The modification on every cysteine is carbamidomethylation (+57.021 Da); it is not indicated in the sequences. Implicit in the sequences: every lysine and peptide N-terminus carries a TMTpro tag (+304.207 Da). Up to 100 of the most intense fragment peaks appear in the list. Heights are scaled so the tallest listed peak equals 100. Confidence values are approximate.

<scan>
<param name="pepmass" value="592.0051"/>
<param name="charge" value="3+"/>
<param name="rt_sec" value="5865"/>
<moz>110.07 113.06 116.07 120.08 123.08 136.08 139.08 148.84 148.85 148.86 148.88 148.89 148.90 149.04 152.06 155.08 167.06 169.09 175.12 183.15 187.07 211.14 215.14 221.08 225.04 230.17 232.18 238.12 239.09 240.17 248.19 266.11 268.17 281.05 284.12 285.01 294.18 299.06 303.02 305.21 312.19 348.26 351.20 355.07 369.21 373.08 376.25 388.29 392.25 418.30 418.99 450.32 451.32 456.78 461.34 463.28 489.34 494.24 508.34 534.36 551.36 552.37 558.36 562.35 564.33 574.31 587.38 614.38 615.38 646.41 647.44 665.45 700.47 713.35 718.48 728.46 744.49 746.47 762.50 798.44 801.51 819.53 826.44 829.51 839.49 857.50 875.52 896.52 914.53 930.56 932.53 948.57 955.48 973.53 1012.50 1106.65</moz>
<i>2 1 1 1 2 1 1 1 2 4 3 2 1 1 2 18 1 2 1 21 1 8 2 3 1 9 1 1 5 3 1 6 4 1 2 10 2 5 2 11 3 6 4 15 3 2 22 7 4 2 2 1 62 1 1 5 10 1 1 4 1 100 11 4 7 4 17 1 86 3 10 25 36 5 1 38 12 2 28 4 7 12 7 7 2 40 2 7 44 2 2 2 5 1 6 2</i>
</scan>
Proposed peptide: AIS[Phospho]GLEGPLTK (prob. 99%)
Modifications: phosphorylation on S3
Elemental formula: C64[13C]14H135N14[15N]4O25P
Calculated monoisotopic mass: 1772.9934 Da
From protein: RNA-binding protein 27 (Rbm27, Q5SFM8)
Location: 564-574
Observed mass: 1772.993 Da
Residues whose order the peaks leave open: S3-G4
Annotated peaks: int GP = 155.08, int PL-CO = 183.15, int EG = 187.07, int PL = 211.14, int LT = 215.14, int EGP-H2O = 266.11, int GPL = 268.17, int EGP = 284.12, int PLT-H2O = 294.18, intact tag = 305.21, int PLT = 312.19, a1 = 348.26, int GPLT = 369.21, b1 = 376.25, y1 = 451.32, a2 = 461.34, b2 = 489.34, y2-H2O = 534.36, y2 = 552.37, b3-H3PO4 = 558.36, b4-H3PO4 = 615.38, y3-H2O = 647.44, y3 = 665.45, b4 = 713.35, b5-H3PO4 = 728.46, y4-H2O = 744.49, y4 = 762.50, a5 = 798.44, y5-H2O = 801.51, y5 = 819.53, b5 = 826.44, b6-H3PO4 = 857.50, b7-H3PO4 = 914.53, y6-H2O = 930.56, y6 = 948.57, b6 = 955.48, b7 = 1012.50

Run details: Taxonomy: Mus musculus. Sample conditions: material: chondrocytes; extract: phosphopeptide enriched (Fe-NTA); fraction: 02. Enzyme: trypsin. The experiment used Orbitrap Fusion Lumos as its mass spectrometer.